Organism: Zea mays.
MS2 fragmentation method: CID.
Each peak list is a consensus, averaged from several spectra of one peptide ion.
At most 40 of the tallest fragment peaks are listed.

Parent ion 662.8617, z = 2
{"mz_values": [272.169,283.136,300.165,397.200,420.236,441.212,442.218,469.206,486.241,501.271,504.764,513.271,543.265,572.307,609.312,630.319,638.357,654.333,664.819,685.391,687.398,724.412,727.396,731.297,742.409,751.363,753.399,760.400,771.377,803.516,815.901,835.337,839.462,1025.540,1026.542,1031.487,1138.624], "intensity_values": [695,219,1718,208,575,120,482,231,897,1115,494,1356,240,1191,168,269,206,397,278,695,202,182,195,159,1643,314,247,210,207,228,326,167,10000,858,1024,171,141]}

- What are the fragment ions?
  501.271,y5
572.307,y6 +A
685.391,y7 +L
742.409,y8 +G
839.462,y9 +P
420.236,y9 2+
1025.540,y10 +W
513.271,y10 2+
1138.624,y11 +L
300.165,b2 +WL
486.241,b3 +W
753.399,b6 +PGL
504.764,y10-NH3 2+
272.169,a2
654.333,p-NH3 2+
1026.542,y10 isotope

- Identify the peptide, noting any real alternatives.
  WLWPGLAPAASR (secure)

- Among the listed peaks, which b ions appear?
  b2, b3 and b6.

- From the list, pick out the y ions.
  y5, y6, y7, y8, y9, y10 and y11.

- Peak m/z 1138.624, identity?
  m/z 1138.624 = y11; the last 11 residues (LWPGLAPAASR), charge 1+.